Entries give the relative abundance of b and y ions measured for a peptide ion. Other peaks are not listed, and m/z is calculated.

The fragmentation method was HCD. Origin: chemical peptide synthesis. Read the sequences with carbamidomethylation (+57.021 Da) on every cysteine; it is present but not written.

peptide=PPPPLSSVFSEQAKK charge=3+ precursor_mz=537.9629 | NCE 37
147.113, int 18 y1
195.113, int 20 b2
237.655, int 5 y4++
275.208, int 25 y2
292.166, int 2 b3
345.693, int 8 y6++
346.245, int 19 y3
389.218, int 18 b4
419.227, int 23 y7++
474.303, int 24 y4
502.302, int 26 b5
512.277, int 2 y9++
555.793, int 4 y10++
589.334, int 15 b6
603.346, int 25 y5
660.862, int 13 y12++
676.366, int 53 b7
690.378, int 100 y6
709.388, int 42 y13++
757.914, int 9 y14++
775.435, int 32 b8
837.446, int 99 y7
922.503, int 6 b9
936.515, int 9 y8
1023.547, int 8 y9
1110.579, int 13 y10
1223.663, int 2 y11
1320.716, int 8 y12

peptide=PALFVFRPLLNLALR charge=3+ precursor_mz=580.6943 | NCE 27
169.097, int 46 b2
175.119, int 5 y1
282.181, int 24 b3
288.203, int 1 y2
359.240, int 2 y3
416.247, int 8 b7++
429.250, int 9 b4
472.324, int 1 y4
521.316, int 1 b9++
528.318, int 5 b5
533.348, int 4 y9++
577.858, int 1 b10++
586.367, int 3 y5
606.882, int 30 y10++
634.879, int 1 b11++
656.417, int 47 y11++
675.386, int 1 b6
691.421, int 1 b12++
699.451, int 1 y6
726.940, int 1 b13++
729.951, int 90 y12++
786.493, int 100 y13++
822.011, int 55 y14++
909.588, int 4 y8

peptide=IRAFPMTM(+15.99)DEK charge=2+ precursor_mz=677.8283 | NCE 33
147.113, int 94 y1
270.192, int 13 b2
276.155, int 100 y2
293.179, int 9 b5++
391.182, int 11 y3
409.223, int 13 b7++
488.298, int 88 b4
538.218, int 9 y4
716.391, int 53 b6
817.439, int 44 b7
867.359, int 15 y7
1208.544, int 15 b10

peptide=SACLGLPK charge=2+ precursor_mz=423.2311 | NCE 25
147.113, int 4 y1
159.076, int 37 b2
244.166, int 51 y2
319.107, int 16 b3
344.197, int 38 y6++
357.250, int 5 y3
379.715, int 10 y7++
414.271, int 33 y4
432.191, int 2 b4
489.213, int 4 b5
527.355, int 39 y5
602.297, int 3 b6
687.386, int 100 y6
699.349, int 1 b7
758.423, int 7 y7

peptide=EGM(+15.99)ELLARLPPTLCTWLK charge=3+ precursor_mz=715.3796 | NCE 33
147.113, int 32 y1
187.071, int 7 b2
260.197, int 29 y2
334.107, int 18 b3
446.276, int 17 y3
458.731, int 6 b8++
463.149, int 5 b4
509.773, int 17 y8++
547.324, int 14 y4
558.299, int 58 y9++
576.233, int 4 b5
692.892, int 18 y11++
707.354, int 24 y5
719.392, int 5 b13++
728.411, int 61 y12++
760.355, int 1 b7
784.953, int 100 y13++
820.439, int 17 y6
841.495, int 38 y14++
906.016, int 44 y15++
916.456, int 13 b8
921.486, int 17 y7
979.534, int 2 y16++
1008.044, int 4 y17++
1018.539, int 72 y8
1029.540, int 16 b9
1115.592, int 51 y9
1228.676, int 4 y10

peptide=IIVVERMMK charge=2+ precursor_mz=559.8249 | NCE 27
147.113, int 24 y1
227.175, int 50 b2
326.244, int 11 b3
446.741, int 37 y7++
503.283, int 23 y8++
565.295, int 8 y4
694.337, int 16 y5
710.456, int 3 b6
793.406, int 36 y6
841.496, int 6 b7
892.474, int 100 y7
972.537, int 9 b8
1005.558, int 8 y8

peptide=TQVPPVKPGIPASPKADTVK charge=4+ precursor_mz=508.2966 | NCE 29
147.113, int 8 y1
230.114, int 57 b2
246.181, int 1 y2
267.150, int 1 y5++
329.182, int 9 b3
347.229, int 4 y3
379.724, int 4 y7++
427.578, int 8 y13+++
462.256, int 1 y4
470.277, int 1 y14+++
507.285, int 22 y10++
523.287, int 1 b5
533.293, int 2 y5
535.651, int 9 y16+++
563.827, int 1 y11++
568.001, int 100 y17+++
601.024, int 12 y18+++
622.356, int 1 b6
640.864, int 16 y13++
661.388, int 1 y6
704.912, int 5 y14++
754.446, int 1 y15++
758.441, int 7 y7
802.972, int 18 y16++
845.473, int 3 y8
851.499, int 5 y17++
916.510, int 2 y9
1013.563, int 10 y10
1280.721, int 3 y13

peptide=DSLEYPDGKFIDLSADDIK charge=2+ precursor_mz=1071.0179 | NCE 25
147.113, int 11 y1
260.197, int 25 y2
445.193, int 37 b4
608.256, int 23 b5
648.320, int 20 y6
761.404, int 26 y7
767.393, int 69 y14++
848.925, int 66 y15++
876.431, int 20 y8
1013.504, int 33 y18++
1136.583, int 16 y10
1321.700, int 35 y12
1380.632, int 13 b12
1436.727, int 15 y13
1533.780, int 100 y14
1881.839, int 19 b17